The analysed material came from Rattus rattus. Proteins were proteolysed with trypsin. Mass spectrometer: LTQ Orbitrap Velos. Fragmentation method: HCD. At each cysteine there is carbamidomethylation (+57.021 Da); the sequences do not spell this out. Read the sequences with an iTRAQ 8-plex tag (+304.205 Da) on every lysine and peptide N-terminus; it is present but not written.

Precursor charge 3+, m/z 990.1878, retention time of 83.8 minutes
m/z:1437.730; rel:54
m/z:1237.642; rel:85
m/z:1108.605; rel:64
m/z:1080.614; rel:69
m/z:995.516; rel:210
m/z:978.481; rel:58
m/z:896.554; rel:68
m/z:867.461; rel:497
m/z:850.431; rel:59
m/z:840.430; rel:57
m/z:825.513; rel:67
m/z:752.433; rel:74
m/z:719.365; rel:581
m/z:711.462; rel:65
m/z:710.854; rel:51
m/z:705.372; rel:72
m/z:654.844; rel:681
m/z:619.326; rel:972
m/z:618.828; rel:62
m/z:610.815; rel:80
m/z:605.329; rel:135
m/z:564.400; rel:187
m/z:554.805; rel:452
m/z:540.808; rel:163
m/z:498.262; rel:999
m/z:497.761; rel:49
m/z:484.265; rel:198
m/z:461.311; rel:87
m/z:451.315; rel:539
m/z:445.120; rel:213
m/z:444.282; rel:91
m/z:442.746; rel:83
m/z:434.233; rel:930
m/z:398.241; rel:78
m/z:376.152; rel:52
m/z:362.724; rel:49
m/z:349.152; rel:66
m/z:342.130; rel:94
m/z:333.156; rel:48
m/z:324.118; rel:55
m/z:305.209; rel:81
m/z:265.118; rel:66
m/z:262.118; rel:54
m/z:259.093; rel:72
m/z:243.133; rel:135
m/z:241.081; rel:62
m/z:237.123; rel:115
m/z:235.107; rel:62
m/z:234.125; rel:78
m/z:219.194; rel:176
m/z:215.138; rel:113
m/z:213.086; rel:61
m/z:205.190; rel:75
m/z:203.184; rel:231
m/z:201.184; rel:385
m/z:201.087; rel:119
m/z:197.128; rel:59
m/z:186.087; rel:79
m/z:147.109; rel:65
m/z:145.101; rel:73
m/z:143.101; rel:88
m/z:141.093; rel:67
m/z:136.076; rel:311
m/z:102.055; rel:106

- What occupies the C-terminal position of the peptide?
  Residue: lysine (K).

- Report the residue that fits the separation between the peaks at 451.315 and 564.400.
  That is a gap of 113.085, so it matches leucine or isoleucine (L/I) (residue mass 113.084).

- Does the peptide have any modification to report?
  The answer is no.

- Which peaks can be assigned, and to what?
    451.315 y1 +K
  564.400 y2 +I
  711.462 y3 +F
  825.513 y4 +N
  896.554 y5 +A
  461.311 b1 +R
  752.433 b3 +YQ
  867.461 b4 +D
  434.233 b4++
  995.516 b5 +Q
  498.262 b5++
  1108.605 b6 +L
  554.805 b6++
  1237.642 b7 +E
  619.326 b7++
  654.844 b8++ +A
  1437.730 b9 +E
  719.365 b9++
  840.430 b11++ +IE
  850.431 b4-NH3
  978.481 b5-NH3
  610.815 b7-NH3++
  710.854 b9-NH3++
  1080.614 a6
  186.087 internal-AN
  201.087 internal-EA
  215.138 internal-LE-CO
  234.125 internal-NF-CO
  235.107 internal-YA
  237.123 internal-TY-CO
  241.081 internal-EE-H2O
  243.133 internal-LE
  259.093 internal-EE
  262.118 internal-NF
  265.118 internal-TY
  333.156 internal-ANF
  349.152 internal-YAN
  102.055 Imm-E
  136.076 Imm-Y
  305.209 intact tag

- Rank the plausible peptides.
  RYQDQLEAEIEETYANFIK
P(correct): 99%